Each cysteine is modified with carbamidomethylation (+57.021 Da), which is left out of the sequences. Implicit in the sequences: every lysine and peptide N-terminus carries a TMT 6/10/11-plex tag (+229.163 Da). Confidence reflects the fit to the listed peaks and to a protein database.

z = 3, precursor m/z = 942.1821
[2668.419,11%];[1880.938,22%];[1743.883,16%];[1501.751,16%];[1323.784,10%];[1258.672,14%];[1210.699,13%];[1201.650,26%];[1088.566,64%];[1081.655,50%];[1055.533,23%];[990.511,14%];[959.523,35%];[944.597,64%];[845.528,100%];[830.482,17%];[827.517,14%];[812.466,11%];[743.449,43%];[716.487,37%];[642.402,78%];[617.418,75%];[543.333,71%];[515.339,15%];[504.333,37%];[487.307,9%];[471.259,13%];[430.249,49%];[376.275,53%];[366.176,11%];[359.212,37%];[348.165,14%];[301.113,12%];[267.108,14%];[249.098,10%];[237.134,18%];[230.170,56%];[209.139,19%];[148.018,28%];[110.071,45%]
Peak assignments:
- 376.275: y1
- 504.333: y2
- 617.418: y3
- 716.487: y4
- 845.528: y5
- 944.597: y6
- 1081.655: y7
- 1210.699: y8
- 1323.784: y9
- 359.212: b1
- 430.249: b2
- 543.333: b3
- 642.402: b4
- 743.449: b5
- 830.482: b6
- 959.523: b7
- 1088.566: b8
- 1201.650: b9
- 1258.672: b10
- 1501.751: b12
- 1743.883: b14
- 1880.938: b15
- 990.511: b16^2+
- 487.307: y2-NH3
- 827.517: y5-H2O
- 812.466: b6-H2O
- 515.339: a3
- 209.139: internal HV-CO
- 237.134: internal HV
- 249.098: internal EH-H2O
- 267.108: internal EH
- 301.113: internal GQD
- 348.165: internal EHV-H2O
- 366.176: internal EHV
- 110.071: imm H
- 230.170: cleaved tag
Possible identities:
- EAIVTSEELGQDLEHVEVLQK (high, 99%)
Mods: only the fixed ones; Formula: C118[13C]8H208N28[15N]2O42; Mass error: -0.9 ppm; Matched intensity: 94%; Bonds covered: 19 of 20; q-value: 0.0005; Source protein: Spectrin alpha chain, non-erythrocytic 1 (Sptan1, P16546); Location: 169-189

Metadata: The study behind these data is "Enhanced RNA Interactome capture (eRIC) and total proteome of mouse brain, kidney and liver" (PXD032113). The analysed material came from Mus musculus. Organ cryosections UV-crosslinked (254 nm) or not, lysed, poly(A) RNPs captured on LNA2.T beads and RNase-eluted; SP3 digestion, TMT10plex labelling, high-pH fractionation; nano-LC C18 on Orbitrap Fusion Lumos, positive DDA. The sample: strain: C57BL/6J; genotype: wild type. Enzyme: trypsin. Instrument: Orbitrap Fusion Lumos.